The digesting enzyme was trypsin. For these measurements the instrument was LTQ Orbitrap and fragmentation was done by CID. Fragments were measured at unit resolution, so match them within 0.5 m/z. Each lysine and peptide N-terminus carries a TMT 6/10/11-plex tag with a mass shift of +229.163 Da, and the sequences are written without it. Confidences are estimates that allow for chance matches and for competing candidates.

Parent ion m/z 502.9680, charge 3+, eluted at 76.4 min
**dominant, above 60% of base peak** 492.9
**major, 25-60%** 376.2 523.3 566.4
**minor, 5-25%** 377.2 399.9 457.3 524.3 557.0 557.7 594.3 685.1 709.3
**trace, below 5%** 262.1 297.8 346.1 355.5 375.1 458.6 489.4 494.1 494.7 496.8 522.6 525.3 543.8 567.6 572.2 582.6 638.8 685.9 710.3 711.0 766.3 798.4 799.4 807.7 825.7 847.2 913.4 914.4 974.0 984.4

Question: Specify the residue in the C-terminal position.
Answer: Lysine (K).

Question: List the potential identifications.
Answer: {"AVGDLLDAFK": "high"}

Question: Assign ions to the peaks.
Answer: 376.2 [y1], 377.2 [y1 M+1], 399.9 [b6^2+], 457.3 [b3 or b7^2+], 492.9 [b8^2+], 523.3 [y2], 524.3 [y2 M+1], 566.4 [b9^2+], 572.2 [b4], 594.3 [y3], 709.3 [y4], 710.3 [y4 M+1], 798.4 [b6], 799.4 [b6 M+1], 913.4 [b7], 914.4 [b7 M+1], 984.4 [b8]